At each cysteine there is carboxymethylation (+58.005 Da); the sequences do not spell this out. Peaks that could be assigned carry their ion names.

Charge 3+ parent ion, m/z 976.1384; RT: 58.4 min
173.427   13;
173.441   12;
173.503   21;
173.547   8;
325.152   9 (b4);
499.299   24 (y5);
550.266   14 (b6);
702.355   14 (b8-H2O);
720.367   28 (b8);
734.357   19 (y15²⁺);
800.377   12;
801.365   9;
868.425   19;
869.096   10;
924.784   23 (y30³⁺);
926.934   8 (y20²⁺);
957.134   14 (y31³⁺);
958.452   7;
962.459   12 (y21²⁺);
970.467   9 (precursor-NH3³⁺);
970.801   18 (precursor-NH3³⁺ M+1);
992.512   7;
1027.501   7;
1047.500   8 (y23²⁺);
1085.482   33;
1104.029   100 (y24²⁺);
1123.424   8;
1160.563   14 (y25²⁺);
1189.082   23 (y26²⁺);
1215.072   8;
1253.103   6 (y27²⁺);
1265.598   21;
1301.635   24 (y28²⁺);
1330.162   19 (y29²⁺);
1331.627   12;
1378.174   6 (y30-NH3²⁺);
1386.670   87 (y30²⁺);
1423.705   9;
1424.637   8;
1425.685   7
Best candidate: GPP(ox)GPQGLP(ox)GLAGAAGEPGRDGNP(ox)GSDGLPGR (very low) or GPP(ox)GPQGLP(ox)GLAGAAGEP(ox)GRDGNPGSDGLPGR (very low)
Precursor neutral mass: 2925.393 Da

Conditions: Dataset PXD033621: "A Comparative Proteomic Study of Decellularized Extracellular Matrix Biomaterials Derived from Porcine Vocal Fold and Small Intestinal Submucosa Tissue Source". The sample was obtained from Sus scrofa. Conditions of this sample: material: vocal fold; treatment: decellularized. Protease used: trypsin. Note that the instrument was Orbitrap Fusion.